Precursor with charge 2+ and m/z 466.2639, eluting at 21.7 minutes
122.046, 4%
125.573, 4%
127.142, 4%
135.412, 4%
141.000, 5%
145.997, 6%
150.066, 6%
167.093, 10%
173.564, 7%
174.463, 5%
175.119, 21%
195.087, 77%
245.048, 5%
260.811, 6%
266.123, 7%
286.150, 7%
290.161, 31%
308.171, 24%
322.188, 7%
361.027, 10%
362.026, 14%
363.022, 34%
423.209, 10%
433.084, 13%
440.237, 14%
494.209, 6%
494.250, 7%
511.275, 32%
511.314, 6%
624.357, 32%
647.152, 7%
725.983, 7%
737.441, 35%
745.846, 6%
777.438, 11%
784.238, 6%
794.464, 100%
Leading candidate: HGLIAHQR - 99%
PTMs: none | Formula: C40H66N16O10 | Mass error: -1.6 ppm | Matched intensity: 72% | Bonds covered: 6 of 7 | Residues whose order the peaks leave open: H6-Q7
Peak annotations:
175.119: y1
440.237: y3
511.275: y4
624.357: y5
737.441: y6
794.464: y7
195.087: b2
308.171: b3
286.150: y2-NH3
423.209: y3-NH3
494.250: y4-NH3
777.438: y7-NH3
290.161: b3-H2O
167.093: a2
266.123: internal HQ
322.188: internal IAH

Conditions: Enzyme used for proteolysis: trypsin. Recorded on Orbitrap Fusion.